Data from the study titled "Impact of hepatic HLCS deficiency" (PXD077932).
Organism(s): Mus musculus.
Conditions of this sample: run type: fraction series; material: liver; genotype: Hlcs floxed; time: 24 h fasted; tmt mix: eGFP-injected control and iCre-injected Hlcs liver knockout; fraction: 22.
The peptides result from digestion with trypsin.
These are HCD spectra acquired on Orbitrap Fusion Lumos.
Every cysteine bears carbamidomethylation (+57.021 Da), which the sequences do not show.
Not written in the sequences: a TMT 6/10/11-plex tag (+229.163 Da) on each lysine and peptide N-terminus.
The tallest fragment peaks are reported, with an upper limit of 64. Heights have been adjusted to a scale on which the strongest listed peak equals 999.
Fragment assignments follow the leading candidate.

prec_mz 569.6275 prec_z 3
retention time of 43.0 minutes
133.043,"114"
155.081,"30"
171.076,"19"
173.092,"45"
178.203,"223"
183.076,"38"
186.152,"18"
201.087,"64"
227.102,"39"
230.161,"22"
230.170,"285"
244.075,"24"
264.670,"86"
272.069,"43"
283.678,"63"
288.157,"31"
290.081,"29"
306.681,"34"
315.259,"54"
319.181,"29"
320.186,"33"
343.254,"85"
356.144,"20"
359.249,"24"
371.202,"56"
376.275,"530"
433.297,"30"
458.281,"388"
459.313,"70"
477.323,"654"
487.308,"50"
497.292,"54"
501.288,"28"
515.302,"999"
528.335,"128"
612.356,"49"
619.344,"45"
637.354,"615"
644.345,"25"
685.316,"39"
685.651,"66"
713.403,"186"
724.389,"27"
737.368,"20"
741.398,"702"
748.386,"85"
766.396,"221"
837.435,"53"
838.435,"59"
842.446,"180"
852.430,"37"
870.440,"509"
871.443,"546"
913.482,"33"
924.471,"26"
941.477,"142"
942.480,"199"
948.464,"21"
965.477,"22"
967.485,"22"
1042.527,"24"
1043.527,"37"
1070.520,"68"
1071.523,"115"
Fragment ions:
- 376.275: y1
- 477.323: y2
- 637.354: y3
- 319.181: y3²⁺
- 766.396: y4
- 837.435: y5
- 343.254: b1
- 458.281: b2
- 515.302: b3
- 612.356: b4
- 741.398: b5
- 870.440: b6
- 941.477: b7
- 1070.520: b8
- 359.249: y1-NH3
- 459.313: y2-H2O
- 230.161: y2-H2O²⁺
- 619.344: y3-H2O
- 748.386: y4-H2O
- 948.464: y6-H2O
- 497.292: b3-H2O
- 852.430: b6-H2O
- 315.259: a1
- 487.308: a3
- 713.403: a5
- 842.446: a6
- 913.482: a7
- 1042.527: a8
- 155.081: internal-GP
- 173.092: internal-EA-CO
- 183.076: internal-EA-H2O
- 201.087: internal-EA
- 227.102: internal-PE
- 272.069: internal-EC-H2O
- 290.081: internal-EC
- 356.144: internal-PEE
- 133.043: immonium C(cam)
- 230.170: tag ion
- 871.443: b6 isotope
Proposed peptides:
#1 LDGPEEAECTK (confidence 0.99)
Explained intensity: 83% | Backbone bonds with an ion: 10 of 10 | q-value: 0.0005 | Measured neutral mass: 1705.861 Da | Order not shown by the fragments: none